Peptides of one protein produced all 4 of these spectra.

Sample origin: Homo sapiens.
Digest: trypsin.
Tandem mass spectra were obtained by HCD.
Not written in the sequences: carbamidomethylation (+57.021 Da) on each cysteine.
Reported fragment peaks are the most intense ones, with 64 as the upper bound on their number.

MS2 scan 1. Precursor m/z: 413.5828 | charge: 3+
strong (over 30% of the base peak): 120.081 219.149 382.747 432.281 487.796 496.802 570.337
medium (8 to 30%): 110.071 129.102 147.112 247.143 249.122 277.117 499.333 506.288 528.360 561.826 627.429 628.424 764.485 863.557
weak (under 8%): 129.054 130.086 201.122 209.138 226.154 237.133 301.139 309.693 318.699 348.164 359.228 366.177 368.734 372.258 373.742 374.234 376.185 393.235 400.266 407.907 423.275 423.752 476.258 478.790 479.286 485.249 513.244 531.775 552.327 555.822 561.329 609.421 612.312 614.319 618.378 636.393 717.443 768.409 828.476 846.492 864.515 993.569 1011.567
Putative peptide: VFEVHVRPKK
Probability correct: 0.99
Peak annotations:
110.071	imm H
120.081	imm F
129.102	y1-H2O
130.086	y1-NH3
147.112	y1
209.138	internal VH-CO
219.149	a2
226.154	internal PK
237.133	internal VH
247.143	b2
249.122	internal FE-CO
277.117	internal FE
348.164	internal EVH-H2O
366.177	internal EVH
372.258	y3
374.234	y6-NH3(2+)
376.185	b3
382.747	y6(2+)
393.235	internal HVR
407.907	precursor-NH3(3+)
432.281	y7(2+)
487.796	y8-H2O(2+)
496.802	y8(2+)
513.244	internal FEVH
528.360	y4
561.329	y9-H2O(2+)
561.826	y9-NH3(2+)
570.337	y9(2+)
612.312	b5
627.429	y5
764.485	y6
863.557	y7

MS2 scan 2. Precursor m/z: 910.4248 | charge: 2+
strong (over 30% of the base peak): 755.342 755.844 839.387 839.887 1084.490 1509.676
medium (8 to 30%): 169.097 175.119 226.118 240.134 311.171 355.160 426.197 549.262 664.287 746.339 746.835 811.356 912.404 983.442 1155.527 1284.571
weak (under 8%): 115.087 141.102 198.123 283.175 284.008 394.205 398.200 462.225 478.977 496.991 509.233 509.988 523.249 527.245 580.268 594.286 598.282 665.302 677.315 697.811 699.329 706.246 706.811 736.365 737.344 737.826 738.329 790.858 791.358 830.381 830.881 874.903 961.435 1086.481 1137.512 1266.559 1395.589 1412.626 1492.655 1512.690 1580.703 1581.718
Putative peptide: AAPAPQEATATFN(+0.98)STADR
Probability correct: 0.99
Peak annotations:
115.087	a2
141.102	internal AP-CO
169.097	internal AP
175.119	y1
198.123	internal PQ-CO
226.118	internal PQ
240.134	b3
283.175	a4
311.171	b4
355.160	internal PQE
394.205	internal PAPQ
426.197	internal APQE
462.225	y4
523.249	internal PAPQE
527.245	internal PQEAT
549.262	y5
594.286	internal PAPQEA
598.282	internal PQEATA
664.287	y6
697.811	y13-H2O(2+)
706.811	y13(2+)
736.365	b8
746.339	y14-H2O(2+)
746.835	y14-NH3(2+)
755.342	y14(2+)
755.844	y14(2+) M+1
790.858	y15(2+)
791.358	y15(2+) M+1
811.356	y7
830.381	y16-H2O(2+)
830.881	y16-NH3(2+)
839.387	y16(2+)
839.887	y16(2+) M+1
874.903	y17(2+)
912.404	y8
983.442	y9
1084.490	y10
1137.512	y11-H2O
1155.527	y11
1266.559	y12-H2O
1284.571	y12
1395.589	y13-NH3
1412.626	y13
1492.655	y14-NH3
1509.676	y14
1512.690	b16-H2O
1580.703	y15

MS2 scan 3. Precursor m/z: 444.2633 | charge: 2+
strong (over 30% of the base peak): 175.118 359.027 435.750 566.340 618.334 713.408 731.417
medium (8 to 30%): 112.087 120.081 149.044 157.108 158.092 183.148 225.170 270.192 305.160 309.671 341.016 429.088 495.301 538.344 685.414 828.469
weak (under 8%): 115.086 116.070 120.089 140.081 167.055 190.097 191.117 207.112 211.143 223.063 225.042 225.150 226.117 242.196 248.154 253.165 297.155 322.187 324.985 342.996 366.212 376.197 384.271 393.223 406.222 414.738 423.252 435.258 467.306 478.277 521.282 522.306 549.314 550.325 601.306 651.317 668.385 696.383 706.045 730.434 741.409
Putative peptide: RLPQAFR
Probability correct: 0.99
Peak annotations:
112.087	imm R-NH3
120.081	imm F
157.108	y1-H2O
158.092	y1-NH3
175.118	y1
183.148	internal LP-CO
211.143	internal LP
226.117	internal PQ
242.196	a2
248.154	b4(2+)
253.165	b2-NH3
270.192	b2
297.155	internal PQA
305.160	y2-NH3
309.671	y5(2+)
322.187	y2
366.212	y6(2+)
376.197	y3-NH3
393.223	y3
435.258	precursor-H2O(2+)
435.750	precursor-NH3(2+)
467.306	a4
478.277	b4-NH3
495.301	b4
521.282	y4
538.344	a5
549.314	b5-NH3
566.340	b5
601.306	y5-NH3
618.334	y5
685.414	a6
696.383	b6-NH3
713.408	b6
731.417	y6

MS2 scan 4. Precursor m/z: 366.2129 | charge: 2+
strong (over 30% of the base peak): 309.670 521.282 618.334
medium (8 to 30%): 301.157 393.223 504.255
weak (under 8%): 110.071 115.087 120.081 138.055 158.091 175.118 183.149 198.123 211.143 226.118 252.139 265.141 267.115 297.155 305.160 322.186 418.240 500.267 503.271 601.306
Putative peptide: LPQAFR
Probability correct: 0.99
Peak annotations:
120.081	imm F
158.091	y1-NH3
175.118	y1
183.149	a2
198.123	internal PQ-CO
211.143	b2
226.118	internal PQ
297.155	internal PQA
301.157	y5-NH3(2+)
305.160	y2-NH3
309.670	y5(2+)
322.186	y2
393.223	y3
503.271	y4-H2O
504.255	y4-NH3
521.282	y4
601.306	y5-NH3
618.334	y5

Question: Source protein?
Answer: Intercellular adhesion molecule 2 (ICAM2, P13598).

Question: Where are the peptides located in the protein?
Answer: VFEVHVRPKK (26-35), AAPAPQEATATFNSTADR (164-181), RLPQAFR (268-274), LPQAFR (269-274).

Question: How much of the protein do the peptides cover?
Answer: 35 of 275 residues (13%).